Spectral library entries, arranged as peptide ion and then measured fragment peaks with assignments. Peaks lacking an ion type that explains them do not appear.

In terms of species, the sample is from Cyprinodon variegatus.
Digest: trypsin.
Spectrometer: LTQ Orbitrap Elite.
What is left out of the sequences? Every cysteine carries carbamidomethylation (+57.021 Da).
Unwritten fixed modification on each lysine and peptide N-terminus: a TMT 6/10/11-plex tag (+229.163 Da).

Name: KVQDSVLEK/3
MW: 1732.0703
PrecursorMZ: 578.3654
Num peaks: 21
230.170 92 tag ion
294.217 11 b1++
343.752 5 b2++
376.276 30 y1
499.807 6 b5-H2O++
505.319 26 y2
572.690 3 prec-NH3+++
614.887 6 b7++
618.402 25 y3
686.497 6 b2
717.468 4 y4
786.560 11 a3
804.504 19 y5
814.547 8 b3
919.522 7 y6
929.574 100 b4
1016.610 57 b5
1087.680 38 a6
1115.678 29 b6
1146.644 5 y8
1733.077 82 prec
Assignment confidence: 0.99

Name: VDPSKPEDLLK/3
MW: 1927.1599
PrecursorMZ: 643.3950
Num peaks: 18
102.055 2 imm(E)
230.170 100 tag ion
301.244 20 a1
329.239 22 b1
376.276 21 y1
444.266 44 b2
489.359 9 y2
602.444 19 y3
717.468 10 y4
800.477 5 y10++
846.512 3 y5
943.566 38 y6
957.614 12 a5
985.608 10 b5
1326.728 34 b8
1439.807 3 b9
1484.906 50 y9
1928.163 30 prec
Assignment confidence: 0.99